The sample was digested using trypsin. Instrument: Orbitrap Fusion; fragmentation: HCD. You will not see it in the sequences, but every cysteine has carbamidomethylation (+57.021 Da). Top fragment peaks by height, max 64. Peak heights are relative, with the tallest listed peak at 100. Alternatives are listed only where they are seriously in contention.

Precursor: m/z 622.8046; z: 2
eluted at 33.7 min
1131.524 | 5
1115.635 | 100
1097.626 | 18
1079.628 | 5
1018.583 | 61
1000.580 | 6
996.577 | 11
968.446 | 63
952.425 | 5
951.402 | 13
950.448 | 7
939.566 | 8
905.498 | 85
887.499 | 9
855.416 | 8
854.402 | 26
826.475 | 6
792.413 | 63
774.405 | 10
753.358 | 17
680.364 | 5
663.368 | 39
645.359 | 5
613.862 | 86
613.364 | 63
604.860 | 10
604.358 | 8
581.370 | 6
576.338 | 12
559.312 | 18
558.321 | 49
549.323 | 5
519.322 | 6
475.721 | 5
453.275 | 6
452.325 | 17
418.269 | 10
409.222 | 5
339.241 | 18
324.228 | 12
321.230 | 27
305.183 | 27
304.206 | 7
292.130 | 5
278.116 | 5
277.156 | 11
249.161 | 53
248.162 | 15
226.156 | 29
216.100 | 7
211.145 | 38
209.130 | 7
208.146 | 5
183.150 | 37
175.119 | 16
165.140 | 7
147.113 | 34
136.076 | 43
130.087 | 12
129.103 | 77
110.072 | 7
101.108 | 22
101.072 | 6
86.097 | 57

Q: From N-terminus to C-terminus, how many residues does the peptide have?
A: It contains 10 residues.

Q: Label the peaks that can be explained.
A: 175.119 -> y1, 409.222 -> y3, 753.358 -> y6, 854.402 -> y7, 968.446 -> y8, 1131.524 -> y9, 277.156 -> b2, 950.448 -> y8-H2O, 475.721 -> y8-H2O²⁺, 249.161 -> a2, 86.097 -> immonium L/I, 101.072 -> immonium Q, 136.076 -> immonium Y

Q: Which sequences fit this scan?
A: LYNTESQSFR
Chance of being right: 0.99
Runners-up: none close

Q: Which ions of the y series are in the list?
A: y1, y3, y6, y7, y8 and y9.

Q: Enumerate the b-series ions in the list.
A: b2.